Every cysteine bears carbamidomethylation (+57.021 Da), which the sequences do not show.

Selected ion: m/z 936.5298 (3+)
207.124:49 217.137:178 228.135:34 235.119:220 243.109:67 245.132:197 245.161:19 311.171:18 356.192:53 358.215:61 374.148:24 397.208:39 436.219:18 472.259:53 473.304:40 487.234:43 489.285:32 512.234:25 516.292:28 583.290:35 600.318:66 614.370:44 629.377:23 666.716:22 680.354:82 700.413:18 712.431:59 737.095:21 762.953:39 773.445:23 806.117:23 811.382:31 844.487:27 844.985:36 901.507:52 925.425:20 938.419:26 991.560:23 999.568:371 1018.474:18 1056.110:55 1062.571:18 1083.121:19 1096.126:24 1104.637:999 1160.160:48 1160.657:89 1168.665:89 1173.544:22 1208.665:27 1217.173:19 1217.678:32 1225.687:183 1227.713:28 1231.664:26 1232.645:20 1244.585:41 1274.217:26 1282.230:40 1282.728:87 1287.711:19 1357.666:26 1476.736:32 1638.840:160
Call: MLINQPLPVNYTPVPGQPPPIRLPR
Conf.: almost certain, 99%
Other possibilities: none
Modifications: none; Calculated mass: 2806.5680 Da; Precursor error: -0.2 ppm; Share of listed intensity explained: 71%; Backbone bonds with an ion: 12 of 24; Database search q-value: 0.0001; Protein: Slr1263 protein (slr1263, P73803); Protein's organism: Synechocystis sp.; Precursor neutral mass: 2806.568 Da; Order taken from the database: M1-L2, P8-V9, P13-V14, P15-Q17, P18-R25
Peaks accounted for:
- a2, 217.137
- int(IN), 228.135
- int(NQ), 243.109
- b2, 245.132
- int(PVN), 311.171
- int(INQ), 356.192
- b3, 358.215
- b4, 472.259
- y8^2, 473.304
- b5-NH3, 583.290
- b5, 600.318
- y11^2, 614.370
- y13^2, 712.431
- y14^2, 762.953
- y15^2, 844.487
- y15^2+i, 844.985
- y16^2, 901.507
- y18^2, 999.568
- y19^2, 1056.110
- y20-NH3^2, 1096.126
- y20^2, 1104.637
- y21-NH3^2, 1160.160
- y21-NH3^2+i, 1160.657
- y21^2, 1168.665
- y22-NH3^2, 1217.173
- y22-NH3^2+i, 1217.678
- y22^2, 1225.687
- y23^2, 1282.230
- y23^2+i, 1282.728

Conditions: The sample comes from Synechocystis sp. PCC 6803 substr. GT-I. Sample conditions: strain: PCC 6803 substrain GT-I; material: cells; medium: BG-11; setting: turbidostat photobioreactor, artificial day-night light regime, 7% CO2. Protease used: trypsin. Instrument: Q Exactive HF (fragmentation by HCD).